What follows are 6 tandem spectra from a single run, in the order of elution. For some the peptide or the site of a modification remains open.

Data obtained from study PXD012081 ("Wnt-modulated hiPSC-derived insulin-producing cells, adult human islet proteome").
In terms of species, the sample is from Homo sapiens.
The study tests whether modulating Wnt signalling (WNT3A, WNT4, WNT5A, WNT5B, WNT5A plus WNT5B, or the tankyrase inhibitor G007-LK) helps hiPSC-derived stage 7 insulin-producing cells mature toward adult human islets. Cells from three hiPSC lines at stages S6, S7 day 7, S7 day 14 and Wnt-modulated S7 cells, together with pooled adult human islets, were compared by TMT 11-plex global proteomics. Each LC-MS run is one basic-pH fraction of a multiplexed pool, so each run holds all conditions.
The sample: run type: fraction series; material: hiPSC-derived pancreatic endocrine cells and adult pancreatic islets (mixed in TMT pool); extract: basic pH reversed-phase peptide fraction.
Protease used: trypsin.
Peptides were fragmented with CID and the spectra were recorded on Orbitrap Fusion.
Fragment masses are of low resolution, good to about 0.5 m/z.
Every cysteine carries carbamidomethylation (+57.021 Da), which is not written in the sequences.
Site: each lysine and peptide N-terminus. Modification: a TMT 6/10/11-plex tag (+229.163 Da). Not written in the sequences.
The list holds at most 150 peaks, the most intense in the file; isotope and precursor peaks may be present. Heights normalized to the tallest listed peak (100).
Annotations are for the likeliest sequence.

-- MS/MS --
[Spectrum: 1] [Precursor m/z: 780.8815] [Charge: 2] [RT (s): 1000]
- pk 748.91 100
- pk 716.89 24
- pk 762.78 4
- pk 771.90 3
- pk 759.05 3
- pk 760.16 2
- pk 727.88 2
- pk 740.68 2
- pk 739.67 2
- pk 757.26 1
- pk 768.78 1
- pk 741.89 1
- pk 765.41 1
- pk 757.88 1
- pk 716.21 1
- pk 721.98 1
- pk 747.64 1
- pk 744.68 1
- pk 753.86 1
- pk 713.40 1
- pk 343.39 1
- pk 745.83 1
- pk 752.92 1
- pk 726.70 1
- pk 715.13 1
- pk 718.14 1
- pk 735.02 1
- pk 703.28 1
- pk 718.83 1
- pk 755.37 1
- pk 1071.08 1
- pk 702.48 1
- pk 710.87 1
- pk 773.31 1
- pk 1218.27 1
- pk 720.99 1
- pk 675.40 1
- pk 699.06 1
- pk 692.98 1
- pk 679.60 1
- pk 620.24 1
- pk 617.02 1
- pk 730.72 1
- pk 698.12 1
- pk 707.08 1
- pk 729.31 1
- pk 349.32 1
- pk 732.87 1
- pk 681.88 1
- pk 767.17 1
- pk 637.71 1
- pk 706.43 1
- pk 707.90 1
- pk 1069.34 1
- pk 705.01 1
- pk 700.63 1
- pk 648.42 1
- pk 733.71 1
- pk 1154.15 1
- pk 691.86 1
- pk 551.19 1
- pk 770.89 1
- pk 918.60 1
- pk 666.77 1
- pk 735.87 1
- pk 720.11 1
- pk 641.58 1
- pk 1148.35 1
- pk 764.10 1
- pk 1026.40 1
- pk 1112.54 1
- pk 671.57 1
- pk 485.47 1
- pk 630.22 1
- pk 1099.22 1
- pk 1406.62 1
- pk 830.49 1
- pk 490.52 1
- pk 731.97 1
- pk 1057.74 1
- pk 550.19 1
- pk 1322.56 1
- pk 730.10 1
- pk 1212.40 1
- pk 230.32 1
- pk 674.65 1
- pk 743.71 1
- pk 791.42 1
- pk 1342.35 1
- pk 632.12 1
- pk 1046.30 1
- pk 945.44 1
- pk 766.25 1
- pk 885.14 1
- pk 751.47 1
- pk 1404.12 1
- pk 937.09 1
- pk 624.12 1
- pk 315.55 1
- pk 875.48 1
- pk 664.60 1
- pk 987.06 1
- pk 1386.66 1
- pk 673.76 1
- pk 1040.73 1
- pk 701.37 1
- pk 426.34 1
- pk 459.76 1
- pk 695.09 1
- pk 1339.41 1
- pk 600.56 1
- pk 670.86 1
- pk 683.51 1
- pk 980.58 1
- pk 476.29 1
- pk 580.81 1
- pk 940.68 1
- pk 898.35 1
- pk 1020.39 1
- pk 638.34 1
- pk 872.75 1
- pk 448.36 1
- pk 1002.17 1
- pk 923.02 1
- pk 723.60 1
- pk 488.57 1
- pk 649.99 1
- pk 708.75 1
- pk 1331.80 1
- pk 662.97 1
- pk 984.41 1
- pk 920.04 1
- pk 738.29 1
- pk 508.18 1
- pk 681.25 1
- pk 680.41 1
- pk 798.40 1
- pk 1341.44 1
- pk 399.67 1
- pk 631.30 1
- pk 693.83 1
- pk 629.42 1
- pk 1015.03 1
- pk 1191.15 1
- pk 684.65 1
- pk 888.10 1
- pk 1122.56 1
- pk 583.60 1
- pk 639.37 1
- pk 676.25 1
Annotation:
parent-H2O++	771.90
Call: LM[+15.9949]SQSM[+15.9949]SSVSSR, uncertain

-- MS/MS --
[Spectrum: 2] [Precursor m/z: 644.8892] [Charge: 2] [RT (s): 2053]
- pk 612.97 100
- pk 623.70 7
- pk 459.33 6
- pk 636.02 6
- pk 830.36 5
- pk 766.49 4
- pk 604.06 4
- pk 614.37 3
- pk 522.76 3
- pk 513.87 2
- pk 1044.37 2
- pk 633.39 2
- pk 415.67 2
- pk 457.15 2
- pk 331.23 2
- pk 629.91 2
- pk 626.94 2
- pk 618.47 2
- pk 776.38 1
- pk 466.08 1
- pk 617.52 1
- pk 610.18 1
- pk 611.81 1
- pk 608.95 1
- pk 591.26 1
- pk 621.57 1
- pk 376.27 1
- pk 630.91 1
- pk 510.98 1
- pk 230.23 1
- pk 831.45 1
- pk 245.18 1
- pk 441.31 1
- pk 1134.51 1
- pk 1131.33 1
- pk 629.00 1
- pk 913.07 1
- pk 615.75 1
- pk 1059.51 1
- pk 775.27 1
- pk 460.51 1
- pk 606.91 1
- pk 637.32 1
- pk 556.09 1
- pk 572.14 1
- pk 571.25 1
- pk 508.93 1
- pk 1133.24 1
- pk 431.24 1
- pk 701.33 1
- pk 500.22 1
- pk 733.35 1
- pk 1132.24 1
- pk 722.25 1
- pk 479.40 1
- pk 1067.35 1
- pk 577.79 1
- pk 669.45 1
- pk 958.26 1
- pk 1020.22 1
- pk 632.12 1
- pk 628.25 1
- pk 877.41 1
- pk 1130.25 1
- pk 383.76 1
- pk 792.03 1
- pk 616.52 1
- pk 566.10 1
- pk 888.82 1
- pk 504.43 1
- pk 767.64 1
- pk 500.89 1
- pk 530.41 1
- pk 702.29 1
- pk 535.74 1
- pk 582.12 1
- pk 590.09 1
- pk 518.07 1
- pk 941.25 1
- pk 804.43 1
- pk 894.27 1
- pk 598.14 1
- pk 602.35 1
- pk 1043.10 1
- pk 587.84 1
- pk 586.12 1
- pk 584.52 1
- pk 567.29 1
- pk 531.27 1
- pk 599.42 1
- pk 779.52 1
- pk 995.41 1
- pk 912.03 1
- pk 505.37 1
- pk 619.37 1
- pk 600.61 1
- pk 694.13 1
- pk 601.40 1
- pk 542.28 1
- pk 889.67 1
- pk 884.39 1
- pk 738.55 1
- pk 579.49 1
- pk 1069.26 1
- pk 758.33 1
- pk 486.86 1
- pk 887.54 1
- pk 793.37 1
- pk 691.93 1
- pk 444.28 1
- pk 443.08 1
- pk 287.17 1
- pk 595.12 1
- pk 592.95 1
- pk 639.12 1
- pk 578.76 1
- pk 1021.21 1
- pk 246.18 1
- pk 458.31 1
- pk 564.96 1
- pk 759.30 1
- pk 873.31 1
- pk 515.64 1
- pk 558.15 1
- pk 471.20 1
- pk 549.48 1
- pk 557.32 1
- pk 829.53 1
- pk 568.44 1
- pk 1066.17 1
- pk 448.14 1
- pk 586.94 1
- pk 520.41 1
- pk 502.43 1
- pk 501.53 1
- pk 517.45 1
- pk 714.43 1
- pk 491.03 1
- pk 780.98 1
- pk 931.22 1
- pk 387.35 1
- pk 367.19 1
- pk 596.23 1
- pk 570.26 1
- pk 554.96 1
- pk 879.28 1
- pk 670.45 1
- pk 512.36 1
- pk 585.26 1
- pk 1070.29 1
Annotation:
y5++	415.67
b2+	459.33
b2+ 13C	460.51
parent-H2O++	636.02
b5+	766.49
b5+ 13C	767.64
Call: TQPPLM[+15.9949]K, probable
Molecular formula: C52[13C]8H103N11[15N]2O15S | Taxon: Homo sapiens

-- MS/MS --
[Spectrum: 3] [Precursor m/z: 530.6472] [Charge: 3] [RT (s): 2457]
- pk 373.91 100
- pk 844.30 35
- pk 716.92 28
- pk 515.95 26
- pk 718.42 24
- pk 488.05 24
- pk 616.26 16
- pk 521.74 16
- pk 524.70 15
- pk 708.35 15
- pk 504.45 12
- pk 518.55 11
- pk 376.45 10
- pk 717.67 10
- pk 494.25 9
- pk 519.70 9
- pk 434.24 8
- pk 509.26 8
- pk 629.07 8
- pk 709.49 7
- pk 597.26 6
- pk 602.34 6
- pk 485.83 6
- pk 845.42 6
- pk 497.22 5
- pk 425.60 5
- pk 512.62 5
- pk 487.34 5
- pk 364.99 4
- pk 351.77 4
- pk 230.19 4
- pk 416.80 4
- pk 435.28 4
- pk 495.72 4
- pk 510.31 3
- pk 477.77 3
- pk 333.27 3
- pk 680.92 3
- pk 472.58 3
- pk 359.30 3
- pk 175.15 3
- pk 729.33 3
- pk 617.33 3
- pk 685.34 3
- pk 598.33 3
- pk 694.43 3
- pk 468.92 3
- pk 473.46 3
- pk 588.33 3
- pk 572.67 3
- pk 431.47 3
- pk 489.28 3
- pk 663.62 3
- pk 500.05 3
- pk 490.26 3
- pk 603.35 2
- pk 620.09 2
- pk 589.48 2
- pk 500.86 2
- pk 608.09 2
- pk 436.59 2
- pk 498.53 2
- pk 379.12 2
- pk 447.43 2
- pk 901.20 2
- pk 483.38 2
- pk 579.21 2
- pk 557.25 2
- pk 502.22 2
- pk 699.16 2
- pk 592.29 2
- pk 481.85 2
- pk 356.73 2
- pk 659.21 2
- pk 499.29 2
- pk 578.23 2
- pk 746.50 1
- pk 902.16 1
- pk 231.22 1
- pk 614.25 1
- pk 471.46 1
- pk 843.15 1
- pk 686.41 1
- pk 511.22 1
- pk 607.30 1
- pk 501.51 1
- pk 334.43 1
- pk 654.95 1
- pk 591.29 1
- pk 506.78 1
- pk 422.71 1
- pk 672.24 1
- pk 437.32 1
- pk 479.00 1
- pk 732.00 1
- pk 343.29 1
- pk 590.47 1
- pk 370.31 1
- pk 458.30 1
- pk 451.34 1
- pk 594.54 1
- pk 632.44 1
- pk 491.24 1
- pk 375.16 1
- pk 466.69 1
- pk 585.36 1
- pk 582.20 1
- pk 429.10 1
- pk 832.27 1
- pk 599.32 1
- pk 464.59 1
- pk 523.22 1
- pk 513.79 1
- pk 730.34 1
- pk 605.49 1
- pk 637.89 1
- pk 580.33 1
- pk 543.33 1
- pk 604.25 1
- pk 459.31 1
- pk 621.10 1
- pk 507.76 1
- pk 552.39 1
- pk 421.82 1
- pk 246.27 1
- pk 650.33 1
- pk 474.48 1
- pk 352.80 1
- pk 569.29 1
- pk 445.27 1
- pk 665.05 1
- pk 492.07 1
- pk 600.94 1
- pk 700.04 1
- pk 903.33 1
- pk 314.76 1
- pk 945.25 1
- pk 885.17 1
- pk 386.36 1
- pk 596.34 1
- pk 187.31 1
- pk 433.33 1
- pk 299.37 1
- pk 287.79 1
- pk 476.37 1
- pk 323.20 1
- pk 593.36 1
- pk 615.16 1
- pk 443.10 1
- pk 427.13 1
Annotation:
y1+	175.15
b1+	359.30
y4++	373.91
y5++	431.47
b2+	487.34
y6++	488.05
parent-H2O+++	524.70
a3+	588.33
b3+	616.26
b3+ 13C	617.33
b8++	708.35
b4+	729.33
b4+ 13C	730.34
b5+	844.30
b5+ 13C	845.42
Call: EQELDTLKR, probable
Molecular formula: C63[13C]8H122N16[15N]2O22 | Taxon: Homo sapiens

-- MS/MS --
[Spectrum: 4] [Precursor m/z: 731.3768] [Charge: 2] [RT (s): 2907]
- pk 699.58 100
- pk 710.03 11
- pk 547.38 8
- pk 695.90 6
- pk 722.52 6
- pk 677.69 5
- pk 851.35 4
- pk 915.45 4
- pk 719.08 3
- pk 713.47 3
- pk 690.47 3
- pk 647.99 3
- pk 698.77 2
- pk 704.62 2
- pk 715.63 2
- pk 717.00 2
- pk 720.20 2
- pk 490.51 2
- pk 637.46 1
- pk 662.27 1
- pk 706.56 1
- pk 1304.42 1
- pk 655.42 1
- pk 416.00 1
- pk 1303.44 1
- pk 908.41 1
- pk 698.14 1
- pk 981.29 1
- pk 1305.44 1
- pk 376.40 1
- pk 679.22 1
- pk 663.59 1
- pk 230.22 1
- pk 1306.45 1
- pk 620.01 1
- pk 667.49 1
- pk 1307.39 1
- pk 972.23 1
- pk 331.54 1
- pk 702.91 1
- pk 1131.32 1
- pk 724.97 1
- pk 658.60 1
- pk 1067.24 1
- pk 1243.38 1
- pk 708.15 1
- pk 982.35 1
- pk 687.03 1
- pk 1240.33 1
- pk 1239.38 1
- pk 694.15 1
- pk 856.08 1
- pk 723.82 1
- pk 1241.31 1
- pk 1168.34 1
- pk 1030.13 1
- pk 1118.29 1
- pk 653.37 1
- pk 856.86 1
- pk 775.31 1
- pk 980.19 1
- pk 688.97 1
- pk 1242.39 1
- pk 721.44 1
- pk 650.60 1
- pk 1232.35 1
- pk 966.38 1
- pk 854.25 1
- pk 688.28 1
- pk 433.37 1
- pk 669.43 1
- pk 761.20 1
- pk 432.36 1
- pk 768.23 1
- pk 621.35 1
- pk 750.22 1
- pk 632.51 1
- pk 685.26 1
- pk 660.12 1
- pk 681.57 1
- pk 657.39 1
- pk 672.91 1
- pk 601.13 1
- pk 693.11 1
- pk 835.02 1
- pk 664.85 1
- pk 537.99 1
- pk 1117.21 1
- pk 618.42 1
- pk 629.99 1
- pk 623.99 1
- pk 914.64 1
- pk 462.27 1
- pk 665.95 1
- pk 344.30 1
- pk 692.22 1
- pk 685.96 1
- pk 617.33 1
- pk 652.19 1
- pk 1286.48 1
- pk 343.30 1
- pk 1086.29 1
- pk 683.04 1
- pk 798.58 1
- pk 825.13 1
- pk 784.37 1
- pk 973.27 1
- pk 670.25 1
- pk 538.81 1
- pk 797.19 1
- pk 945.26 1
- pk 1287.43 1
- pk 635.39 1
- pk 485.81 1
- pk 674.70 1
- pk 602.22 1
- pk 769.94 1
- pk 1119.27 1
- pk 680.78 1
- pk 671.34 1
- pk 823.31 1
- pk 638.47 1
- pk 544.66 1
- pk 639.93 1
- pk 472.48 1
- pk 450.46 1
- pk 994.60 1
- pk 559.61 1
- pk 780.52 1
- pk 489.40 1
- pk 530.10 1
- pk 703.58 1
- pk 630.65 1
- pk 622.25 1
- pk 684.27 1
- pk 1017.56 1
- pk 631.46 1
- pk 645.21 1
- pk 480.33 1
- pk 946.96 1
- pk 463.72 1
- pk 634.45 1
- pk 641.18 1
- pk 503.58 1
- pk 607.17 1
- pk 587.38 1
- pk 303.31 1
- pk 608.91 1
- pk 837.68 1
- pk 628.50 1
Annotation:
b3+	547.38
parent-H2O++	722.52
y6+	915.45
Call: TTDMM[+15.9949]FGGK, uncertain; TTDM[+15.9949]MFGGK, outside chance
Taxon: Homo sapiens

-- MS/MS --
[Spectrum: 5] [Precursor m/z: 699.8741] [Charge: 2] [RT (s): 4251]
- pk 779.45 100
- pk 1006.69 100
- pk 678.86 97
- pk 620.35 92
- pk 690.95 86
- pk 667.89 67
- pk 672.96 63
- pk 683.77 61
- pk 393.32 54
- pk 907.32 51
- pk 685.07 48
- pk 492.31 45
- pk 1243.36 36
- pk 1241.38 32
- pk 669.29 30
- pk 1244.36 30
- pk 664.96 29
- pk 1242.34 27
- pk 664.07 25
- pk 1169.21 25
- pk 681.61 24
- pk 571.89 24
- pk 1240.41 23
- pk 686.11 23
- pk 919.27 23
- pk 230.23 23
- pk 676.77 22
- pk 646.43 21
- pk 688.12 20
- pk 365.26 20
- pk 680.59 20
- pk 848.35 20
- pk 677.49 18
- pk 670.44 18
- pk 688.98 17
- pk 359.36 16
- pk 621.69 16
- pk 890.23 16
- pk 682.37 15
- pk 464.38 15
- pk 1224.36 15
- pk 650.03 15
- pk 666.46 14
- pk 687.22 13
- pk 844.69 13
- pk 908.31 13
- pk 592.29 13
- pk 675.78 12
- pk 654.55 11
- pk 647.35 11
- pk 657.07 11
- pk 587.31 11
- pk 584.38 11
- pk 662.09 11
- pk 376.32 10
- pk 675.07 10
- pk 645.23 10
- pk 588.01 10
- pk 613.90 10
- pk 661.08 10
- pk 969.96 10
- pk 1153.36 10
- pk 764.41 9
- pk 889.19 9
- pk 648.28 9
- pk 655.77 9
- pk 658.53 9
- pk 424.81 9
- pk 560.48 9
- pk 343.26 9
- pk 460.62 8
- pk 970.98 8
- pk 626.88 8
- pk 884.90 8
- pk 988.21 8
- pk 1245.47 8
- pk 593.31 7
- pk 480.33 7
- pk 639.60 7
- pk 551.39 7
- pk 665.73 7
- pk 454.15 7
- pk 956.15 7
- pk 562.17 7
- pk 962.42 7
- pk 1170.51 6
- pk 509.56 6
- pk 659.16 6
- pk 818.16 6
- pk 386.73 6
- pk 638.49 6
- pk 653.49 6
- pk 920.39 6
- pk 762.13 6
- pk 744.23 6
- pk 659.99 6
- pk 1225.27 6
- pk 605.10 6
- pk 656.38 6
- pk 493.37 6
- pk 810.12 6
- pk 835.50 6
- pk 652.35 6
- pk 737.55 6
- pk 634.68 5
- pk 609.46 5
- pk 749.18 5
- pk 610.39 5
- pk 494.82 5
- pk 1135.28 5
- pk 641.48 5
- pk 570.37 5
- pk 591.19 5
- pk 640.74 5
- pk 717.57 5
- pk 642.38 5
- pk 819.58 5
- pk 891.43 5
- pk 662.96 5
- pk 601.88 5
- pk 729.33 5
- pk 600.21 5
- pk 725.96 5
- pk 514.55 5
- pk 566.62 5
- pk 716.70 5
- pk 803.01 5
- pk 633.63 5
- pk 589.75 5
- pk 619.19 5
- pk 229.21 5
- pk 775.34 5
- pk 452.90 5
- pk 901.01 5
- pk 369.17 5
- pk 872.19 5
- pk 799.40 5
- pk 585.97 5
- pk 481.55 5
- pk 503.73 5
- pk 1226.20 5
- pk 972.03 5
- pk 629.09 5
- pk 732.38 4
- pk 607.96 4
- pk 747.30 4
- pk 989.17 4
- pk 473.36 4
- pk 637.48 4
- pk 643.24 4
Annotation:
y2-NH3+	229.21
a1+	365.26
y3-NH3+	376.32
y3+ or b1+	393.32
a2+	464.38
y4+	480.33
b2+	492.31
b2+ 13C	493.37
y5+	551.39
a3+	592.29
b3+	620.35
parent-H2O++	690.95
b4+	717.57
y7+	779.45
b5+	848.35
y8+	907.32
y8+ 13C	908.31
y9+	1006.69
Call: YVQPMASFAR, secure
Molecular formula: C61[13C]4H100N15[15N]O16S | Taxon: Homo sapiens

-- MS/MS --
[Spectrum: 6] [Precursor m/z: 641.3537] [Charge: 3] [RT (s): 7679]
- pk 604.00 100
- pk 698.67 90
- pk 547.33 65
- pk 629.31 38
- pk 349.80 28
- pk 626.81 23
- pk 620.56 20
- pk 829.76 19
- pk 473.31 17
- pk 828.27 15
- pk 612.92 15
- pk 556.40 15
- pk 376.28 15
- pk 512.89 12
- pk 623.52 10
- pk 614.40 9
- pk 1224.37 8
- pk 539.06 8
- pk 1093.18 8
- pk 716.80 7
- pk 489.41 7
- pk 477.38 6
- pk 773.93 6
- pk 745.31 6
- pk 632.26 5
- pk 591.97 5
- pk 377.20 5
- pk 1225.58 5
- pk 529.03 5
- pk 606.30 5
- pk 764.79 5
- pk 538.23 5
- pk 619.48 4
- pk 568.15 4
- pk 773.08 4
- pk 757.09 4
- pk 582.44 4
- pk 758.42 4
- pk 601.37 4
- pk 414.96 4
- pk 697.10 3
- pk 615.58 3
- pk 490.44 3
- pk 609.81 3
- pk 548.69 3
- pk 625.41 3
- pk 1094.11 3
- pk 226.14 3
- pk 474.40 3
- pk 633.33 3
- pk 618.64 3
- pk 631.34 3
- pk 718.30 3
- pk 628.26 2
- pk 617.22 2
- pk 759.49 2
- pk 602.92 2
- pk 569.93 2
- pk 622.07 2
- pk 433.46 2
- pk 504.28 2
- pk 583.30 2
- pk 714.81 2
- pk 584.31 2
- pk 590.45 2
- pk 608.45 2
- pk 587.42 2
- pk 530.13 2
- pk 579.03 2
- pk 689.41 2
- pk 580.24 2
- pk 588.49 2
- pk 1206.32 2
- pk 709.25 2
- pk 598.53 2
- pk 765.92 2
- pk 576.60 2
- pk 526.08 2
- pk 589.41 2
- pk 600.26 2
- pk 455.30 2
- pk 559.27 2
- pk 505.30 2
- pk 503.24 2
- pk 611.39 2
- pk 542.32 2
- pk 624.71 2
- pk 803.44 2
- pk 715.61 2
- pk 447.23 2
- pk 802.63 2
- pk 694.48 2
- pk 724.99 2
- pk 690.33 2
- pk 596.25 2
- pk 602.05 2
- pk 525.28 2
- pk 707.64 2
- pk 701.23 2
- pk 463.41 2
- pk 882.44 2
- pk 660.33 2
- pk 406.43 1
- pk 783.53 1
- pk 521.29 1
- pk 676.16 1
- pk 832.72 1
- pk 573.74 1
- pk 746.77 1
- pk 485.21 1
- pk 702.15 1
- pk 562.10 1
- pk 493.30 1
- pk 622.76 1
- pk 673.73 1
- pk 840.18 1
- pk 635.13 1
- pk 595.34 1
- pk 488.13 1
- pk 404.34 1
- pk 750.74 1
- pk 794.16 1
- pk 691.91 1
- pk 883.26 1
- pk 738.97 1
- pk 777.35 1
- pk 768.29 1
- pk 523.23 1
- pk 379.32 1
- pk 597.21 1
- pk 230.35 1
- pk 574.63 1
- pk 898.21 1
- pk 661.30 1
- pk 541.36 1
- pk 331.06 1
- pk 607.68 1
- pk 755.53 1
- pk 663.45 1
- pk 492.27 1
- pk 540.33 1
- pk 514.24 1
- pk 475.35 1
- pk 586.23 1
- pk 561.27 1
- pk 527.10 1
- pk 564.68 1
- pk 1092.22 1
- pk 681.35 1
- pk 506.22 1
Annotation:
y4++	349.80
y1+	376.28
y1+ 13C	377.20
y2+	473.31
y2+ 13C	474.40
b7++	512.89
b8-H2O++	547.33
b8++	556.40
y3+	601.37
b9-H2O++	604.00
b9++	612.92
y4+	698.67
b12++	773.93
b9+	1224.37
Call: CSSEFLASLPQPK, secure
Molecular formula: C80[13C]8H142N18[15N]2O25S | Taxon: Homo sapiens